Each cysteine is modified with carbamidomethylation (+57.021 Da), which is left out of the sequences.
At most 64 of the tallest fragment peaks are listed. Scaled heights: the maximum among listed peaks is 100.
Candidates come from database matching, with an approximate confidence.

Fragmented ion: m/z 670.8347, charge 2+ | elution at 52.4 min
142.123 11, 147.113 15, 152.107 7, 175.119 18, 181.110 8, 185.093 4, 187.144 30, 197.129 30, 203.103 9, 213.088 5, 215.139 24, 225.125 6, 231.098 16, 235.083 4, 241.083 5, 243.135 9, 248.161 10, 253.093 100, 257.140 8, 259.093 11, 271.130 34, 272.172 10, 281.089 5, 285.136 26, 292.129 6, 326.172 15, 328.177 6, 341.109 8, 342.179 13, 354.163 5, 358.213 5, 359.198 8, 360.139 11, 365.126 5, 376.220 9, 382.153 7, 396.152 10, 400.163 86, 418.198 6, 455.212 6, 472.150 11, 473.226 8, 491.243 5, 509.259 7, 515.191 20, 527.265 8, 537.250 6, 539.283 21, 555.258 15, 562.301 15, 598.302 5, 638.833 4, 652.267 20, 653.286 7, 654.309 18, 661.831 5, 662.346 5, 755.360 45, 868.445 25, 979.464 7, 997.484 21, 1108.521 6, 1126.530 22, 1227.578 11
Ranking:
- LTEEITDYQTK (prob. 99%)
PTMs: none
Chemical formula: C58H93N13O23
Calculated mass: 1339.6507 Da
Error: +3.1 ppm
Bond coverage: 10 of 10
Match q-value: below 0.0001
Peak assignments: y1 = 147.113, y2 = 248.161, y3 = 376.220, y4 = 539.283, y5 = 654.309, y6 = 755.360, y7 = 868.445, y8 = 997.484, y9 = 1126.530, y10 = 1227.578, b2 = 215.139, b4 = 473.226, y3-H2O = 358.213, y3-NH3 = 359.198, y9-H2O = 1108.521, y9-NH3++ = 555.258, b2-H2O = 197.129, b3-H2O = 326.172, b4-H2O = 455.212, a2 = 187.144, p-H2O++ = 661.831, internal-TEE = 360.139

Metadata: Sample origin: Bombyx mori. Recorded for this sample: material: whole animal; time: pupa, day 3 post-pupation; stage: pupa. The peptides result from digestion with trypsin. MS2 spectra: HCD, acquired on Orbitrap Exploris 480.